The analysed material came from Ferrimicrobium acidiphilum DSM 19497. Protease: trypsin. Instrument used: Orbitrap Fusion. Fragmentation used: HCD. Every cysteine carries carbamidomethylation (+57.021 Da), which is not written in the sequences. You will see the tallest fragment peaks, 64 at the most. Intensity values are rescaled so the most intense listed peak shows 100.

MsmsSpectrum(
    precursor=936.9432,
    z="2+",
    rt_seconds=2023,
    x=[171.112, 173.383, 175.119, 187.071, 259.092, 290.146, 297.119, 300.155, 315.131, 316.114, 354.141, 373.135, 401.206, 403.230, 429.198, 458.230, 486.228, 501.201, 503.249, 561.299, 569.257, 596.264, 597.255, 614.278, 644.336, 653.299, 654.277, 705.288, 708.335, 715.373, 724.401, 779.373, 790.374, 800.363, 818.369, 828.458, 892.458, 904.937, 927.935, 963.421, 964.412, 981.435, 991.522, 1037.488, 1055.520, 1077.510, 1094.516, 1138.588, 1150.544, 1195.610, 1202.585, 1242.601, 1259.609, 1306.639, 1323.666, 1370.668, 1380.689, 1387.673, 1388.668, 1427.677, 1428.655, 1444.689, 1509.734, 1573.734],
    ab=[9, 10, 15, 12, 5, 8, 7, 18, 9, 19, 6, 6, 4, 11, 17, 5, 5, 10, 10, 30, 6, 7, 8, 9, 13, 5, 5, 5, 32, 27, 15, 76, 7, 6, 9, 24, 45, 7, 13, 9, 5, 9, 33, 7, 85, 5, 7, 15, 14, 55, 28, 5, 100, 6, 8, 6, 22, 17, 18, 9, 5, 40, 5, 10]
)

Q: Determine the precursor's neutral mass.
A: Neutral mass = 2 × (m/z − 1.00728) = 1871.872 Da.

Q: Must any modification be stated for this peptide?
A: Yes. Modification entry: oxidation on M12.

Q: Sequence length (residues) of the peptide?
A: The peptide is 17 residues long.

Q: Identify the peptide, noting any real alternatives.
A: IGEEGQGFYIAM[+15.9949]GTLDR 0.99

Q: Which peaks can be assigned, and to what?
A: 171.112 (b2) | 175.119 (y1) | 187.071 (internal-GE) | 259.092 (internal-EE) | 290.146 (y2) | 297.119 (internal-EGQ-H2O) | 300.155 (b3) | 315.131 (internal-EGQ) | 316.114 (internal-GEE) | 373.135 (internal-GEEG) | 401.206 (a4) | 403.230 (y3) | 429.198 (b4) | 561.299 (y5) | 596.264 (b6-H2O) | 597.255 (b6-NH3) | 614.278 (b6) | 644.336 (y6-CH4SO) | 654.277 (b7-NH3) | 708.335 (y6) | 715.373 (y7-CH4SO) | 779.373 (y7) | 790.374 (a8) | 800.363 (b8-H2O) | 818.369 (b8) | 828.458 (y8-CH4SO) | 892.458 (y8) | 927.935 (p-H2O²⁺) | 963.421 (b9-H2O) | 964.412 (b9-NH3) | 981.435 (b9) | 991.522 (y9-CH4SO) | 1055.520 (y9) | 1094.516 (b10) | 1138.588 (y10-CH4SO) | 1195.610 (y11-CH4SO) | 1202.585 (y10) | 1259.609 (y11) | 1323.666 (y12-CH4SO) | 1380.689 (y13-CH4SO) | 1387.673 (y12) | 1388.668 (y12+i) | 1444.689 (y13) | 1509.734 (y14-CH4SO) | 1573.734 (y14)

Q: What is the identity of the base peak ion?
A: m/z 1259.609 is y11: the last 11 residues (GFYIAMGTLDR), charge 1+.

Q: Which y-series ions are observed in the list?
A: y1, y2, y3, y5, y6, y7, y8, y9, y10, y11, y12, y13 and y14.